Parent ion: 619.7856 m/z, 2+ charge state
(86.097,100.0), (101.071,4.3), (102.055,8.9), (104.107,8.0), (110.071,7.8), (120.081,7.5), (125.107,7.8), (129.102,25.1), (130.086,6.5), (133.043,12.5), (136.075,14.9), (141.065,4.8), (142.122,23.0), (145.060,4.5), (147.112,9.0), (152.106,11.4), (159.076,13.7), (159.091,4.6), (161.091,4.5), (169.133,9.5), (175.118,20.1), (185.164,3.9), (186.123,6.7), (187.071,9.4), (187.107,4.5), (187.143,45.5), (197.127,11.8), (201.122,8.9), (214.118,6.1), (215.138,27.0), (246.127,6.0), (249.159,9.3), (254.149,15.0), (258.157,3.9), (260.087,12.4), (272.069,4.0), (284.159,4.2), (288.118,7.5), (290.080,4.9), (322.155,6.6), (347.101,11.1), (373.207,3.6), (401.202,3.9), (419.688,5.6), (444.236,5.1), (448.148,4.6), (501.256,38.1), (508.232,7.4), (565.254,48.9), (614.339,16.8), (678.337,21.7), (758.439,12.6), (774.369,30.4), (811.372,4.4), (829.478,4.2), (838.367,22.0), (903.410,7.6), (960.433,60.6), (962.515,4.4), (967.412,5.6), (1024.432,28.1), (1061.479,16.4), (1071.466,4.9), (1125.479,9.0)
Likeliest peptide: LTGEC(cam)LGWM(ox)R, 0.99
Chemical formula: C52H83N15O16S2
Precursor mass error: -1.4 ppm
Share of listed intensity explained: 73%
Bond coverage: 9 of 9
Protein: Desmoplakin (Dsp, E9Q557)
Labelled peaks: 86.10 -> imm L/I | 960.43 -> y(8)-CH4SO | 565.25 -> y(4) | 187.14 -> a(2) | 501.26 -> y(4)-CH4SO | 774.37 -> y(6)-CH4SO | 1024.43 -> y(8) | 215.14 -> b(2) | 838.37 -> y(6) | 678.34 -> y(5) | 175.12 -> y(1) | 614.34 -> y(5)-CH4SO | 1061.48 -> y(9)-CH4SO | 254.15 -> b(3)-H2O | 159.08 -> int TG | 133.04 -> imm C(cam) | 197.13 -> b(2)-H2O | 347.10 -> int GEC(cam) | 187.07 -> int GE | 1125.48 -> y(9) | 102.06 -> imm E | 903.41 -> y(7)-CH4SO | 288.12 -> int TGE | 508.23 -> y(3) | 322.16 -> y(2) | 967.41 -> y(7) | 419.69 -> y(6)²⁺ | 444.24 -> y(3)-CH4SO | 290.08 -> int EC(cam) | 141.07 -> int TG-H2O | 448.15 -> int TGEC(cam) | 159.09 -> imm W | 272.07 -> int EC(cam)-H2O | 258.16 -> y(2)-CH4SO | 401.20 -> b(4) | 373.21 -> a(4)

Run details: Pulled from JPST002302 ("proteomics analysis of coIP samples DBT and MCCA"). The sample was obtained from Mus musculus. Sample conditions: genotype: wild type; treatment: anti-MCCA antibody pull-down. Protease: trypsin. Instrument and fragmentation method: Q Exactive, HCD.